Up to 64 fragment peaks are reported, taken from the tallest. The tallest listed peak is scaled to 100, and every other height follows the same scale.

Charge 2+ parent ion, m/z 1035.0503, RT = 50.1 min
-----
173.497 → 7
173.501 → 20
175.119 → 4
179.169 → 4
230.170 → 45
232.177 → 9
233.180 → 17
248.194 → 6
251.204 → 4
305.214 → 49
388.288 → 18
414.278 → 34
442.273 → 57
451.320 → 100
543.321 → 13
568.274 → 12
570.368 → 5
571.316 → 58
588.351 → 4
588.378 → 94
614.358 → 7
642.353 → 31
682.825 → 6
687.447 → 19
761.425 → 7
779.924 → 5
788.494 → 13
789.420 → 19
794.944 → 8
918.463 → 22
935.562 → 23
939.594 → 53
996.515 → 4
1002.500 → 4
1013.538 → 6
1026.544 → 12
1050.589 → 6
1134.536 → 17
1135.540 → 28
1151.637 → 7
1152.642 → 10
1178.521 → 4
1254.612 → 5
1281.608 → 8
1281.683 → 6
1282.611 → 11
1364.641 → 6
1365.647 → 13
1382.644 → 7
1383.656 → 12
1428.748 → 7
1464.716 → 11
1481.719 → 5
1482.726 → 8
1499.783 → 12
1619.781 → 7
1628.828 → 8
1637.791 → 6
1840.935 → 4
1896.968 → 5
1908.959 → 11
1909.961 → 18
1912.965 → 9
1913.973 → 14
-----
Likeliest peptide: (+304.21)-HEAFETDFTVHK(+304.21)
Probability correct: 99%
Formula: C82[13C]14H143N19[15N]4O27
Theoretical neutral mass: 2068.0875 Da
Precursor error: -0.7 ppm
Bond coverage: 11 of 11
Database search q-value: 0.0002
Neutral mass: 2068.086 Da
Stretches of unproven order: none
Matched peaks:
  305.21 tag ion
  414.28 a1
  442.27 b1
  451.32 y1
  543.32 a2
  570.37 y2-H2O
  571.32 b2
  588.38 y2
  614.36 a3
  642.35 b3
  682.83 b9-H2O++
  687.45 y3
  761.43 a4
  788.49 y4
  789.42 b4
  918.46 b5
  935.56 y5
  1026.54 prec-NH3++
  1050.59 y6
  1134.54 b7
  1151.64 y7
  1281.61 b8
  1282.61 b8 13C
  1364.64 b9-H2O
  1382.64 b9
  1481.72 b10
  1482.73 b10 13C

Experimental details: The sample comes from Rattus norvegicus. Experimental condition: material: whole brain. Digestion protease: trypsin. Spectra from Orbitrap Fusion, fragmentation method HCD.